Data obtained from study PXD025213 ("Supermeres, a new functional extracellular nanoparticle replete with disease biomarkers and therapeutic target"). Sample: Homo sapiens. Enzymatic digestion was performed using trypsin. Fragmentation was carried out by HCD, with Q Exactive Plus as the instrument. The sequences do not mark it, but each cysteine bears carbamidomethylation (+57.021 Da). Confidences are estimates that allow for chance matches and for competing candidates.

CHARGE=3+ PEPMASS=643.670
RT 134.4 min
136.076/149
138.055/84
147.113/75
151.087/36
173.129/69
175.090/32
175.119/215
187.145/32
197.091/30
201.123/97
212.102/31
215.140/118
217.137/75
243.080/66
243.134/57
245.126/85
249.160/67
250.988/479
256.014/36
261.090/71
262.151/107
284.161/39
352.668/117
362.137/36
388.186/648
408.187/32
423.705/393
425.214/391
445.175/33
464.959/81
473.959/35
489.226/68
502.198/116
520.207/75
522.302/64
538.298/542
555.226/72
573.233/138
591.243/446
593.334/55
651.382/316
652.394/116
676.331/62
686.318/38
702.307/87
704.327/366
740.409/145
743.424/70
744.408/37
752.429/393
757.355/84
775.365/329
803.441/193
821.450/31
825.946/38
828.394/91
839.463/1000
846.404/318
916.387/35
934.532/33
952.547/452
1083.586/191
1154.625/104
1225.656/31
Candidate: (+42.01)-AM(+15.99)TTGAIAAMLSTILYSR
Estimated confidence: 70%
Observed mass: 1927.988 Da
Annotation: 136.076 = imm Y; 173.129 = int. LS-CO; 175.119 = y1+; 187.145 = int. TI-CO; 197.091 = b2-CH4SO+; 201.123 = int. LS; 215.140 = int. TI; 243.080 = b2-H2O+; 245.126 = y2-NH3+; 261.090 = b2+; 262.151 = y2+; 362.137 = b3+; 408.187 = y3-NH3+; 425.214 = y3+; 445.175 = b4-H2O+; 502.198 = b5-H2O+; 520.207 = b5+; 538.298 = y4+; 573.233 = b6-H2O+; 591.243 = b6+; 651.382 = y5+; 676.331 = a7+; 686.318 = b7-H2O+; 704.327 = b7+; 752.429 = y6+; 757.355 = b8-H2O+; 775.365 = b8+; 821.450 = y7-H2O+; 825.946 = y16-H2O++; 828.394 = b9-H2O+; 839.463 = y7+; 846.404 = b9+; 934.532 = y8-H2O+; 952.547 = y8+; 1083.586 = y9+; 1154.625 = y10+; 1225.656 = y11+